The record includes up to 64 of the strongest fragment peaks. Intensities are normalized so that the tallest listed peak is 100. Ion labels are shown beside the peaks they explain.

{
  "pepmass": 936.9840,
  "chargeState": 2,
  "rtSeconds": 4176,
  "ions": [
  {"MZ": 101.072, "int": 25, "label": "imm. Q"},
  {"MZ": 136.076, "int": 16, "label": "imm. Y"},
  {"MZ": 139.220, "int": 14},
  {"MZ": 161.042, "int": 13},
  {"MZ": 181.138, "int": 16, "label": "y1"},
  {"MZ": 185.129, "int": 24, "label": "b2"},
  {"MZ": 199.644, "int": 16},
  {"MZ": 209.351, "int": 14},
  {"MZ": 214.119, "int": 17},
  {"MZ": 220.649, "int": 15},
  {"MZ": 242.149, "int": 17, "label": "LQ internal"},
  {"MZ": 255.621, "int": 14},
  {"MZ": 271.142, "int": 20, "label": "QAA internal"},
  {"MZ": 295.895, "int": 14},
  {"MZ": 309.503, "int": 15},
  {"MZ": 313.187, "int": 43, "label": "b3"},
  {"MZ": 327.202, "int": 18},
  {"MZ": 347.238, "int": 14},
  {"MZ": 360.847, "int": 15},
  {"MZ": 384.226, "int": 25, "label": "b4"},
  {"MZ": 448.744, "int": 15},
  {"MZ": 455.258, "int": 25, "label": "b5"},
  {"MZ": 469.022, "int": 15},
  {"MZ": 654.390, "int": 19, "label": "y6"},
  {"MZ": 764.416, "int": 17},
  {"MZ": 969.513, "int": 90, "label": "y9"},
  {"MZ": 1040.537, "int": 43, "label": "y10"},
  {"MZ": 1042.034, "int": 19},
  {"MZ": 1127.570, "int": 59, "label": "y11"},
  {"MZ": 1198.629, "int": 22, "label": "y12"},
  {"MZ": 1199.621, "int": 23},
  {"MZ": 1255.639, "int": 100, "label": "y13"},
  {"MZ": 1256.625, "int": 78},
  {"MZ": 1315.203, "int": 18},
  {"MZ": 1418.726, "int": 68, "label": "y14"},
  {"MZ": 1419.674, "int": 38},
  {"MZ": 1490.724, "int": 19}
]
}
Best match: ALQAAYGASAPSMTSATLR(+6) (99%)
Mods: a heavy SILAC label on R19 | Elemental formula: C73[13C]6H131N23O27S | Monoisotopic mass: 1871.9507 Da | Error: +1.5 ppm | Intensity explained: 59% | Cleavages seen: 11 of 18 | Protein: Aldo-keto reductase family 7 member A3 (AKR7A3, O95154) | Protein positions: 251-269 | Species: Homo sapiens

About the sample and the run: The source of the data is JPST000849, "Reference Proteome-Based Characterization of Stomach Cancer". The sample comes from Homo sapiens. Sample details: strain: SNU-1; material: cells; health: stomach cancer; fraction: fraction 7. The sample was digested using trypsin. Tandem mass spectra were obtained on Q Exactive by means of HCD fragmentation.